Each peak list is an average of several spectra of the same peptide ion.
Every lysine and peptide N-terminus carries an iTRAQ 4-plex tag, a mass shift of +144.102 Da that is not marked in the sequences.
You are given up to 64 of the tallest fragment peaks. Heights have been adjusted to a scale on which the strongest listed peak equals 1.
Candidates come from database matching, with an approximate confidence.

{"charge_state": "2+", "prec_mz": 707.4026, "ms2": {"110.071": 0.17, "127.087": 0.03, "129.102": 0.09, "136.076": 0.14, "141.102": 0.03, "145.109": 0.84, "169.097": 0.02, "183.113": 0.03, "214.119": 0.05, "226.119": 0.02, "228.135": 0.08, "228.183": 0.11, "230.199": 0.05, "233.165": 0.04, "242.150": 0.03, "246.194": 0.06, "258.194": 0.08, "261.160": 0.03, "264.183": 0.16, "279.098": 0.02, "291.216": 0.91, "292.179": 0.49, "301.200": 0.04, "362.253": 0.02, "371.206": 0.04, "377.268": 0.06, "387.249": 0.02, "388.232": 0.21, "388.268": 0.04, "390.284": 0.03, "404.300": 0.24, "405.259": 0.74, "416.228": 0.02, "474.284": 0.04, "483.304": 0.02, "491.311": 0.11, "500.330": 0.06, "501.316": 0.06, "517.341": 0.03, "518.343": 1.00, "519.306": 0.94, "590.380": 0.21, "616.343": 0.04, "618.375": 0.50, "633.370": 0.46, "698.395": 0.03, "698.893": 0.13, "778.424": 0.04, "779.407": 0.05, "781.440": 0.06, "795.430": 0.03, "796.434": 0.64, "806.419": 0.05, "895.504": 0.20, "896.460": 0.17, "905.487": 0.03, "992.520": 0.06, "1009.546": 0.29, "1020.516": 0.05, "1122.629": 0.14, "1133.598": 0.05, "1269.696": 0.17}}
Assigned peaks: imm. Y at 136.08; whole tag at 145.11; int(NV) at 214.12; int(IN) at 228.14; a1 at 264.18; int(YD) at 279.10; y1 at 291.22; b1 at 292.18; a2 at 377.27; b2-H2O at 387.25; y2-NH3 at 388.23; b2 at 405.26; a3 at 491.31; y3-H2O at 500.33; y3-NH3 at 501.32; y3 at 518.34; b3 at 519.31; a4 at 590.38; y4-NH3 at 616.34; b4 at 618.38; y4 at 633.37; precursor-H2O++ at 698.40; precursor-NH3++ at 698.89; y5-H2O at 778.42; y5-NH3 at 779.41; b5 at 781.44; y5 at 796.43; y6 at 895.50; b6 at 896.46; b7-NH3 at 992.52; b7 at 1009.55; y8 at 1122.63
Best hit: FINVYDLNK (99%)
Chemical formula: C61[13C]6H104N14[15N]2O17
Calculated mass: 1412.7907 Da

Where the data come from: Species of origin: Plasmodium falciparum. Fragmentation mode: HCD.